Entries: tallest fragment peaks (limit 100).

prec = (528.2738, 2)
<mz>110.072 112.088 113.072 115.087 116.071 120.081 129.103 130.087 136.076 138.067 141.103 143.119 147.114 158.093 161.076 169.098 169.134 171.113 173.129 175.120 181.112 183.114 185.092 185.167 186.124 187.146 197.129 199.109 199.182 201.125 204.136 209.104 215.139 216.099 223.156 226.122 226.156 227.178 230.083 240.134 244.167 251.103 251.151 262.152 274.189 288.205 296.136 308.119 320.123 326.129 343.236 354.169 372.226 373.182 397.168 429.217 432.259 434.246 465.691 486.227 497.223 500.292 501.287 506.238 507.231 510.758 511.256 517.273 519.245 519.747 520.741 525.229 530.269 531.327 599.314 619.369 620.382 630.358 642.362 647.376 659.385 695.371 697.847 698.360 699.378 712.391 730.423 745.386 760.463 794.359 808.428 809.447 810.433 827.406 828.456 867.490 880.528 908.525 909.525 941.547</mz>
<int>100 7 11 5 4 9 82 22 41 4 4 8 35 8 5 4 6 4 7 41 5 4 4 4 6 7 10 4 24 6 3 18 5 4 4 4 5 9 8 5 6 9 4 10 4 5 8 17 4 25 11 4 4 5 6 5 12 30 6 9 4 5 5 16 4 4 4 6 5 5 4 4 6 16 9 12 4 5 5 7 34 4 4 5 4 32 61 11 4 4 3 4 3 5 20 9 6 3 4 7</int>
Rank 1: GMHAQVGTVR
Probability: 99%
Calculated mass: 1054.5342 Da | Precursor error: -1.1 ppm | Residues the ladder does not order: G1-M2, G7-T8
Interpreted peaks: 175.120 y1 +R, 274.189 y2 +V, 432.259 y4 +GT, 531.327 y5 +V, 659.385 y6 +Q, 730.423 y7 +A, 867.490 y8 +H, 434.246 y8^2+, 326.129 b3 +GMH, 397.168 b4 +A, 525.229 b5 +Q, 158.093 y1-NH3, 642.362 y6-NH3, 308.119 b3-H2O, 161.076 a2, 110.072 imm H, 112.088 imm R-NH3

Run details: Cleaved with trypsin. The data were collected using HCD fragmentation.